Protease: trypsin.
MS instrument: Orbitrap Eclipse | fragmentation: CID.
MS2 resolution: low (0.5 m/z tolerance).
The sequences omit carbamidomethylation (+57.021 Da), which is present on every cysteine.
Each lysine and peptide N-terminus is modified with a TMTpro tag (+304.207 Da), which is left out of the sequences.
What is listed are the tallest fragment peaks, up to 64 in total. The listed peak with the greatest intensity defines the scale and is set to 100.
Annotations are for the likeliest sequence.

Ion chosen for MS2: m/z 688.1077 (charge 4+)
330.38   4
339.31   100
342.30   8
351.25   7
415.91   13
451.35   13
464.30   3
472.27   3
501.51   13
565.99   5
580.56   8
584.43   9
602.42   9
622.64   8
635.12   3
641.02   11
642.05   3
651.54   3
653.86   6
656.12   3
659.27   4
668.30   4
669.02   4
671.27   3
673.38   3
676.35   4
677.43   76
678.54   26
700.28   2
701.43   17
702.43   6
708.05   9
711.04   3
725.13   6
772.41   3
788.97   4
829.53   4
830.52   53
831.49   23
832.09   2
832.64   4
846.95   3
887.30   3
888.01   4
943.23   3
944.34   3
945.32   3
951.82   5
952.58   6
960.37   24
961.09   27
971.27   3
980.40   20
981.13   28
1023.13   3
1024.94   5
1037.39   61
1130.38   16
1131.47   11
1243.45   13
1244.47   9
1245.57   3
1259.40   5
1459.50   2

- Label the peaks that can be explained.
  451.35 y(1), 677.43 y(3), 339.31 y(3)^2, 668.30 y(9)^2, 725.13 y(10)^2, 788.97 y(11)^2, 960.37 y(14)^2, 1024.94 y(15)^2, 501.51 b(2), 602.42 b(3), 701.43 b(4), 830.52 b(5), 415.91 b(5)^2, 651.54 b(9)^2, 708.05 b(10)^2, 980.40 b(15)^2, 1037.39 b(16)^2, 829.53 y(5)-H2O, 584.43 b(3)-H2O, 678.54 y(3) isotope, 702.43 b(4) isotope, 831.49 b(5) isotope

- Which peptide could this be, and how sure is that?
  PVTVEPMDQLDDEEGLPEK 0.99

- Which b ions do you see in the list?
  b2, b3, b4, b5, b9, b10, b15 and b16.